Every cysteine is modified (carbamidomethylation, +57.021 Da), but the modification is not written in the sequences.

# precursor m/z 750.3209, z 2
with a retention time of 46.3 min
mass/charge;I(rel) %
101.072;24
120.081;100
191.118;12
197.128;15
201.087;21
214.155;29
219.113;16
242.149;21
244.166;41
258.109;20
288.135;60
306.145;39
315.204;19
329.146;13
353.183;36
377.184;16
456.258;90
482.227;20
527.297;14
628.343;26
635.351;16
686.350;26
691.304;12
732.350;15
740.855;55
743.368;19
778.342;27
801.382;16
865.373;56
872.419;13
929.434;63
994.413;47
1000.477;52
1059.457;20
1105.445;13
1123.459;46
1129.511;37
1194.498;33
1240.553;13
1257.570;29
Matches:
1. ASFAEESSDM(ox)NAPK | 99%
Mods: oxidation on M10
Molecular formula: C61H94N16O26S
Calculated mass: 1498.6246 Da
Precursor mass error: +1.8 ppm
Explained intensity: 47%
Protein: Dihydrouridine synthase 2 (DUS2, A0A8V1A9P1)
Location: 509-522
Protein's organism: Gallus gallus
Neutral mass: 1498.627 Da
Fragment ions: {"120.081": "F immonium", "288.135": "b3-H2O", "865.373": "y8", "994.413": "y9", "1123.459": "y10", "244.166": "y2", "306.145": "b3", "1194.498": "y11", "778.342": "y7", "201.087": "int AE", "1059.457": "y10-CH4SO", "315.204": "y3", "219.113": "int FA", "377.184": "b4", "1105.445": "y10-H2O", "691.304": "y6", "191.118": "int FA-CO"}

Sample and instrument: Proteins were proteolysed with trypsin. Precursors were fragmented using HCD; instrument: Q Exactive.